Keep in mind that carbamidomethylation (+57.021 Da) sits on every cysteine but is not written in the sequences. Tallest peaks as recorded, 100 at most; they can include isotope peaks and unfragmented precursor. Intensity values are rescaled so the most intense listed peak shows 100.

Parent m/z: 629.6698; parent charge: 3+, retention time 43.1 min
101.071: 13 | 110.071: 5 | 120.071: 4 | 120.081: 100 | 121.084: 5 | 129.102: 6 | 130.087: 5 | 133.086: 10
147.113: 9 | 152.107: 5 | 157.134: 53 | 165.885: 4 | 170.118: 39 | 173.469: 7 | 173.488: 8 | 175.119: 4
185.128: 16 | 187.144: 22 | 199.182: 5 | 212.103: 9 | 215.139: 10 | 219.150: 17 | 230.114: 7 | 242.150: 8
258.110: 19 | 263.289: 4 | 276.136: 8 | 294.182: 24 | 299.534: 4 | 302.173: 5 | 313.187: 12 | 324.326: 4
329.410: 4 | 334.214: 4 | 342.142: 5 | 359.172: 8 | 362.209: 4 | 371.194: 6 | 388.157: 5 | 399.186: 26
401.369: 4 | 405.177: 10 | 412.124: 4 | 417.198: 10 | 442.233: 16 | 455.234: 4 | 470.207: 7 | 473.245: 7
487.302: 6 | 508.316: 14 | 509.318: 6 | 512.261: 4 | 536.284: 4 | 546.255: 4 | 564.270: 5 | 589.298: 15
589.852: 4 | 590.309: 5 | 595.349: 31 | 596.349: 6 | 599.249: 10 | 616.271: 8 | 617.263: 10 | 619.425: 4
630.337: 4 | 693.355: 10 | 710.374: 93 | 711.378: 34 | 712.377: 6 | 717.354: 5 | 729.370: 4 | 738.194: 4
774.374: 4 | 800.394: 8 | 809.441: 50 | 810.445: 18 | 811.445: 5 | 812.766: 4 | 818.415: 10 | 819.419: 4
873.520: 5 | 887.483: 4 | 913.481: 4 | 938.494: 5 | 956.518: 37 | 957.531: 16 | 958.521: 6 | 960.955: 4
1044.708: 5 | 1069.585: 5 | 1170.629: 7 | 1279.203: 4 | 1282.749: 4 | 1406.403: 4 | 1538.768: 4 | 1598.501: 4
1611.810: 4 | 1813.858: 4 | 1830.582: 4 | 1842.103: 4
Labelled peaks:
147.113  y1
294.182  y2
508.316  y3
595.349  y4
710.374  y5
809.441  y6
956.518  y7
1069.585  y8
1170.629  y9
185.128  b2
313.187  b3
442.233  b4
589.298  b5
717.354  b6
818.415  b7
129.102  y1-H2O
130.087  y1-NH3
693.355  y5-NH3
938.494  y7-H2O
800.394  b7-H2O
913.481  b8-H2O
157.134  a2
187.144  internal TL-CO
212.103  internal QT-H2O
215.139  internal TL
230.114  internal QT
242.150  internal IQ
258.110  internal QE
276.136  internal FQ
302.173  internal SK[hydroxyisobutyryl]
334.214  internal K[hydroxyisobutyryl]F-CO
362.209  internal K[hydroxyisobutyryl]F
371.194  internal IQE
399.186  internal DSK[hydroxyisobutyryl]-H2O
405.177  internal QEF
417.198  internal DSK[hydroxyisobutyryl]
564.270  internal DSK[hydroxyisobutyryl]F
101.071  imm. Q
120.081  imm. F
121.084  imm. F isotope
509.318  y3 isotope
596.349  y4 isotope
711.378  y5 isotope
712.377  y5 2nd isotope
810.445  y6 isotope
811.445  y6 2nd isotope
819.419  b7 isotope
Sequences that fit: {"AIQEFQTLFVDSK[hydroxyisobutyryl]FK": "90%"}
Mods: hydroxyisobutyrylation on K13
Calculated mass: 1885.9826 Da
Cleavages seen: 13 of 14
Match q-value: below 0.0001
From protein: Acyl-coenzyme A thioesterase THEM4 (Them4, Q3UUI3)
Species: Mus musculus
Neutral mass: 1885.988 Da
Residues the ladder does not order: A1-I2

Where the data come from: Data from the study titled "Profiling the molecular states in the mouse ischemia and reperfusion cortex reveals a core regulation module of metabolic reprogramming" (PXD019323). In terms of species, the sample is from Mus musculus. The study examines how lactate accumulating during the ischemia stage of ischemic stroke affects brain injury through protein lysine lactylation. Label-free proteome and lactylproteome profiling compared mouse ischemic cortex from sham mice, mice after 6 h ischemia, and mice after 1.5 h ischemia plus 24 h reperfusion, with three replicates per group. The proteins were cleaved with trypsin. Fragmentation: HCD; instrument: Q Exactive Plus.